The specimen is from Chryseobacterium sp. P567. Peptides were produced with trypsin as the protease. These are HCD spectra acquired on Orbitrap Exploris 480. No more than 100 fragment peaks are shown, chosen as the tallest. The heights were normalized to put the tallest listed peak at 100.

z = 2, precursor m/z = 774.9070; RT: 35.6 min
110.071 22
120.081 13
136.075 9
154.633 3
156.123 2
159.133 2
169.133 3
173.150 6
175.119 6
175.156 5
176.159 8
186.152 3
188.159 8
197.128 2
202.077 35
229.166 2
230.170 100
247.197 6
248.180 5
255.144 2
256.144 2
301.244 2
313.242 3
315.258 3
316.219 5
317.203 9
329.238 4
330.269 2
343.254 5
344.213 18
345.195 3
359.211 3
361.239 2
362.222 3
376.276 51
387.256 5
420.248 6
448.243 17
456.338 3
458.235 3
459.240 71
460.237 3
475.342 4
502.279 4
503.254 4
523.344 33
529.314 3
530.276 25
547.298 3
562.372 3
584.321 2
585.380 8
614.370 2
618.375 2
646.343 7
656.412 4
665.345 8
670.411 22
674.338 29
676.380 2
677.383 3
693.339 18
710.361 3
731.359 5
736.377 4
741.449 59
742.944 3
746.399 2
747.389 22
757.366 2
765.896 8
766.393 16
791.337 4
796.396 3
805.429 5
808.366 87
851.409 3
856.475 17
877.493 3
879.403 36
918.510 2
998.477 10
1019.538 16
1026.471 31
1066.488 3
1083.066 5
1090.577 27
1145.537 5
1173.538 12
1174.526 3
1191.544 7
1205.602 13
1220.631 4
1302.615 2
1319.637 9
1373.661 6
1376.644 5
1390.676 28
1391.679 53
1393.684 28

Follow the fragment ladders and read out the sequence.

Precursor: m/z 774.9070; charge: 2+; neutral mass: 1547.799 Da.

For the y series, read from the C-terminus and start from water plus a proton (19.018):
y1 376.276: +357.258 = K(+229.16)
y2 523.344: +147.068 = F
y3 670.411: +147.067 = F
y4 741.449: +71.038 = A
y5 856.475: +115.026 = D
y6 1019.538: +163.063 = Y
y7 1090.577: +71.039 = A
y8 1205.602: +115.025 = D
The last y ion falls 343.20 short of MH+, which corresponds to N with the terminal +229.16

Reading the b ions from the N-terminus, with a proton (1.007) as the start:
b1 344.213: +343.206 = N with the terminal +229.16
b2 459.240: +115.027 = D
b3 530.276: +71.036 = A
b4 693.339: +163.063 = Y
b5 808.366: +115.027 = D
b6 879.403: +71.037 = A
b7 1026.471: +147.068 = F
b8 1173.538: +147.067 = F
Remainder from the last b ion to MH+ minus water: 357.26 = K(+229.16)

The peptide in the match is (tmt)-NDAYDAFFK(tmt), at 1547.803 Da by calculation.

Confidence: almost certain, 99%
Assigned peaks: immonium F 120.081 | immonium Y 136.075 | intact tag 230.170 | a1 316.219 | b1 344.213 | y1 376.276 | b2 459.240 | a3 502.279 | y2 523.344 | b3 530.276 | a4 665.345 | y3 670.411 | b4 693.339 | y4 741.449 | precursor-H2O^2+ 765.896 | precursor-NH3^2+ 766.393 | b5-NH3 791.337 | b5 808.366 | a6 851.409 | y5 856.475 | b6 879.403 | a7 998.477 | y6 1019.538 | b7 1026.471 | y7 1090.577 | a8 1145.537 | b8 1173.538 | y8 1205.602